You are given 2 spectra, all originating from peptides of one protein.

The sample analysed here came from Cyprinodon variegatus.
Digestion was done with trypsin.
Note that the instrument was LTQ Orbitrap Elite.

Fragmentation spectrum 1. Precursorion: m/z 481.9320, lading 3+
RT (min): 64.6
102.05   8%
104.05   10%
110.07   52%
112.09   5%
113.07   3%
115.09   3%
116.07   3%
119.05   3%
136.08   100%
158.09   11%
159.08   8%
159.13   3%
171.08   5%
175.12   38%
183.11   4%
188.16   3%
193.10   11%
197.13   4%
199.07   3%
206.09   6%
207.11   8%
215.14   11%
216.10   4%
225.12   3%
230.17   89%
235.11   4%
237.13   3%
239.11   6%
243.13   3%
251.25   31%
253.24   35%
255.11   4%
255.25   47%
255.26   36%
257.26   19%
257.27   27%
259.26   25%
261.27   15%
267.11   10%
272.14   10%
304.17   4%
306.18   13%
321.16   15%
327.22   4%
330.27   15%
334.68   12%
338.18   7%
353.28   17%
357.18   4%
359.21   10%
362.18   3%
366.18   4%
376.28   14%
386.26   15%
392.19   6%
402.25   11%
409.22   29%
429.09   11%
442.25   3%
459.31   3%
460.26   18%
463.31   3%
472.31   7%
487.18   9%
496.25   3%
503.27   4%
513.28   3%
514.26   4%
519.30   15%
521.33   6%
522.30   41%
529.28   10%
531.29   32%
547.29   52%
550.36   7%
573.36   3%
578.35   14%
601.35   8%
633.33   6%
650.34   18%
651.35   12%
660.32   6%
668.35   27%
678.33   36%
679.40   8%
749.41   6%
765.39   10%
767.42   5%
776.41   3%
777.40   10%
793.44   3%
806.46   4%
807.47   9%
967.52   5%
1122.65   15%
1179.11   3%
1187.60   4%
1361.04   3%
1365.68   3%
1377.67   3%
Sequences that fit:
  TGYK[+229.1629]NELAYR, 0.99
Ion assignments:
175.12  y1
338.18  y2
409.22  y3
522.30  y4
651.35  y5
765.39  y6
1122.65  y7
159.08  b2
679.40  b4
793.44  b5
158.09  y1-NH3
321.16  y2-NH3
392.19  y3-NH3
633.33  y5-H2O
776.41  b5-NH3
357.18  internal-NEL
578.35  internal-GYK[+229.1629]
601.35  internal-K[+229.1629]NE
102.05  imm. E
112.09  imm. R-NH3
136.08  imm. Y
230.17  intact tag

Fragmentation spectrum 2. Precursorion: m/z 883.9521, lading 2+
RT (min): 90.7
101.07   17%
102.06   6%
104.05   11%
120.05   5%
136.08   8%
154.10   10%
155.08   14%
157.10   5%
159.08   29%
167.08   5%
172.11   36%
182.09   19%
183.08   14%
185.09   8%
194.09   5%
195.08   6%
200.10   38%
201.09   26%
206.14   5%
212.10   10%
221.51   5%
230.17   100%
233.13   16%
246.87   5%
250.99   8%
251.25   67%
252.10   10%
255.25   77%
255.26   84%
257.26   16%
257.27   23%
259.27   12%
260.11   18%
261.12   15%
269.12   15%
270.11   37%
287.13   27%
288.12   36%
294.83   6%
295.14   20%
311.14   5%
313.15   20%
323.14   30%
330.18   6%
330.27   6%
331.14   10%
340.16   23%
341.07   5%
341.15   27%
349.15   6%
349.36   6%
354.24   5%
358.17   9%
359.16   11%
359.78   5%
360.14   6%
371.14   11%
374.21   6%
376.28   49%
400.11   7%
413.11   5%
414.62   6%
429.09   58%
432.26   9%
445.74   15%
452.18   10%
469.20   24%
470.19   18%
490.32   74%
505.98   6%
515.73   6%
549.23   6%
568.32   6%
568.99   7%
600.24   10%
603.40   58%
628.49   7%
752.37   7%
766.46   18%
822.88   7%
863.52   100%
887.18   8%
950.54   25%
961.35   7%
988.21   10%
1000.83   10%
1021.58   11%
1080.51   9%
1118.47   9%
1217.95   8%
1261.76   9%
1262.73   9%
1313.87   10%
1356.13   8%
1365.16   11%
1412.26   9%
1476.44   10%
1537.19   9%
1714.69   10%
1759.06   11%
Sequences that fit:
  QASAEMQASPYLNK[+229.1629], 0.99
Ion assignments:
376.28  y1
490.32  y2
603.40  y3
766.46  y4
863.52  y5
950.54  y6
1021.58  y7
200.10  b2
287.13  b3
358.17  b4
182.09  b2-H2O
183.08  b2-NH3
269.12  b3-H2O
270.11  b3-NH3
340.16  b4-H2O
341.15  b4-NH3
469.20  b5-H2O
470.19  b5-NH3
600.24  b6-H2O
101.07  a1
172.11  a2
330.18  a4
288.12  internal-SAE
331.14  internal-MQA
359.16  internal-ASAE
374.21  internal-PYL
102.06  imm. E
104.05  imm. M
136.08  imm. Y
230.17  intact tag

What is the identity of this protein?
Complement C3-like (A0A3Q2EAS2).